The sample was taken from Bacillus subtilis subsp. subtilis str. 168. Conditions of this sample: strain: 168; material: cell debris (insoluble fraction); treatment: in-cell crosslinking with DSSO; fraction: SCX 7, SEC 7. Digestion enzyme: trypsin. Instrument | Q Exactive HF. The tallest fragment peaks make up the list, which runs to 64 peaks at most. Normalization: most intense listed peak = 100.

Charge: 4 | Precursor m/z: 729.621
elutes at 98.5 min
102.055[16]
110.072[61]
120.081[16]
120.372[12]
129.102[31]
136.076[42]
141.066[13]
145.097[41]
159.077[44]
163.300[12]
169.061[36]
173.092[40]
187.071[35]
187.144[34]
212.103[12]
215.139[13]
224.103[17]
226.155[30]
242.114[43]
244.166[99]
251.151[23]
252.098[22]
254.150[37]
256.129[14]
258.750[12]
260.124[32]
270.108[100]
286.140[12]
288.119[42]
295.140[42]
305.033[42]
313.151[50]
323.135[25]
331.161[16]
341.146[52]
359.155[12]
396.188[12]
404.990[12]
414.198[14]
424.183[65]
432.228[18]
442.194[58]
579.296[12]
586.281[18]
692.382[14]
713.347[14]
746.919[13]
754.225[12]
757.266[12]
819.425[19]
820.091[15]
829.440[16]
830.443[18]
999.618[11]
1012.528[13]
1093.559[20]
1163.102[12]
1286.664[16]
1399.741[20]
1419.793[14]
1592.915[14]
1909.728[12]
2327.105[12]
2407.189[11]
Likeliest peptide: EGTATGTLYDLGSHIIDQTLHLFGMPK
Confidence: fairly high
Also possible: none
Mods: none | Bond coverage: 11 of 26 | Source protein: scyllo-inositol 2-dehydrogenase (NADP(+)) IolW (iolW, O32223) | Position in protein: 176-202 | Neutral mass: 2914.455 Da | Order not shown by the fragments: E1-G2, G6-I15, D17-L20, G24-M25, P26-K27
Peak labels: 244.17 = y2; 432.23 = y4; 579.30 = y5; 692.38 = y6; 829.44 = y7; 1286.66 = y11; 1399.74 = y12; 819.43 = y22(3+); 187.07 = b2; 288.12 = b3; 359.16 = b4; 129.10 = y1-18; 226.16 = y2-18; 169.06 = b2-18; 270.11 = b3-18; 341.15 = b4-18; 442.19 = b5-18; 713.35 = b8-18; 102.06 = a1; 159.08 = a2; 260.12 = a3; 331.16 = a4; 145.10 = internal-TA-28; 173.09 = internal-TA; 187.14 = internal-TL-28; 215.14 = internal-TL; 251.15 = internal-HI; 286.14 = internal-DLG; 110.07 = immonium H; 120.08 = immonium F; 136.08 = immonium Y